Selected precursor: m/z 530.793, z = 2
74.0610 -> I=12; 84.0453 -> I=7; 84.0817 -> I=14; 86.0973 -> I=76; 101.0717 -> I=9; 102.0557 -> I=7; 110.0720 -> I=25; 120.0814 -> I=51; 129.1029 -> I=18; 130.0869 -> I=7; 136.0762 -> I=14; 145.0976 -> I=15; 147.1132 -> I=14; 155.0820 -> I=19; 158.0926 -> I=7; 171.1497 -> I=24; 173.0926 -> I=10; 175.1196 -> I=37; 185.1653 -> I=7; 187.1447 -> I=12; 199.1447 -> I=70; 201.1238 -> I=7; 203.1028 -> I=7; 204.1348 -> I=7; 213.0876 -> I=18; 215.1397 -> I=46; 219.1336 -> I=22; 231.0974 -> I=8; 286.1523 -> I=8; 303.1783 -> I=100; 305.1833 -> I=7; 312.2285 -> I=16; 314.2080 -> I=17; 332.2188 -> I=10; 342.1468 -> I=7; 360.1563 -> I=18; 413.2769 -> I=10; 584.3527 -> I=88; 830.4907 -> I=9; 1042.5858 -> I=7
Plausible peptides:
1. ETFVPLAGAR, 90%
Formula: C48H77N13O14
Cleavages seen: 4 of 9
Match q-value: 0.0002
Protein: PRC-barrel domain protein (SRIMR7_11620, A0ABY3YY85)
Location: 54-63
Taxon: Streptomyces rimosus
Peak labels:
m/z 74.0610: Imm-T
m/z 84.0453: Imm-E-H2O
m/z 86.0973: Imm-L/I
m/z 102.0557: a1
m/z 120.0814: Imm-F
m/z 158.0926: y1-NH3
m/z 175.1196: y1
m/z 203.1028: a2
m/z 213.0876: b2-H2O
m/z 231.0974: b2
m/z 286.1523: y3-NH3
m/z 303.1783: y3
m/z 360.1563: b3-H2O
m/z 584.3527: y6
m/z 830.4907: y8

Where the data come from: Biological source: Streptomyces rimosus subsp. rimosus. Sample details: material: cells. The digestion used trypsin. Spectrometer: Q Exactive HF. The peak lists were processed by MaxQuant, which moves fragments of known charge to their 1+ m/z.